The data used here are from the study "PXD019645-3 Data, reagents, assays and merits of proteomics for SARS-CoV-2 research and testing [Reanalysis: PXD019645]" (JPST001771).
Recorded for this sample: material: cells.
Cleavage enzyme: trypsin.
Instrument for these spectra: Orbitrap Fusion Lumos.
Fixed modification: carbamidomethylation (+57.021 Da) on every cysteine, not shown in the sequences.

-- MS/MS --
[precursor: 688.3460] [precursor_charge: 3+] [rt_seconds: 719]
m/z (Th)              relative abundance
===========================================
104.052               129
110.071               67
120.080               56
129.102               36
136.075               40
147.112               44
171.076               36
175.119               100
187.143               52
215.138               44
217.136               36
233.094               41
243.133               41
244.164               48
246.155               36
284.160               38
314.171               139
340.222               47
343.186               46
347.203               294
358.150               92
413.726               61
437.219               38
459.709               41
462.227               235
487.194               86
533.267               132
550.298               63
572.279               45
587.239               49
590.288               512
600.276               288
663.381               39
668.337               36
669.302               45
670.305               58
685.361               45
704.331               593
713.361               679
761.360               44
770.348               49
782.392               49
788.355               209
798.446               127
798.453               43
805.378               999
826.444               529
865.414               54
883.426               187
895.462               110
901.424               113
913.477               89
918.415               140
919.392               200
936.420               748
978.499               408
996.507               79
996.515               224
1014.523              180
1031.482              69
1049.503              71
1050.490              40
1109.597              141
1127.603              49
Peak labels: 805.378: y8, 936.420: y9, 713.361: b6, 704.331: y7, 826.444: b7, 590.288: y6, 347.203: y3, 600.276: b5, 462.227: y4, 996.515: b9-H2O, 788.355: y8-NH3, 919.392: y9-NH3, 1014.523: b9, 1109.597: b10-H2O, 918.415: y9-H2O, 533.267: y5, 104.052: immonium M, 798.446: a7, 895.462: b8-H2O, 175.119: y1, 358.150: b3, 913.477: b8, 487.194: b4, 1049.503: y10, 110.071: immonium H, 413.726: b7++, 187.143: internal TL-CO, 1127.603: b10, 572.279: y6-H2O, 685.361: a6, 215.138: internal TL, 459.709: y9-H2O++, 233.094: internal MT, 243.133: internal EL, 136.075: immonium Y, 246.155: y2
ID: YGHELLISTLMTNGADTAR
Confidence: 99%
Modified residues: none
Elemental formula: C88H143N25O30S
Calculated monoisotopic mass: 2062.0153 Da
Precursor mass error: +0.4 ppm
Intensity explained: 79%
Precursor neutral mass: 2062.016 Da